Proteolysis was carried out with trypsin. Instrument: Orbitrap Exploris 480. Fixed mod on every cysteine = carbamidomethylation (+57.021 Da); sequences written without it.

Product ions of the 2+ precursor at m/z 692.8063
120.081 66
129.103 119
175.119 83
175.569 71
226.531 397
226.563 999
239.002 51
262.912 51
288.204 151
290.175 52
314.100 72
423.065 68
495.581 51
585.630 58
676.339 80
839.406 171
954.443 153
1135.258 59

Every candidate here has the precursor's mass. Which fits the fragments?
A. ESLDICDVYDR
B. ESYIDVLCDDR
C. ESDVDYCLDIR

Choose C, ESDVDYCLDIR.

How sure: firm
Peak labels:
mz,ion
175.119,y1
288.204,y2
314.100,b3-H2O
676.339,y5
839.406,y6
954.443,y7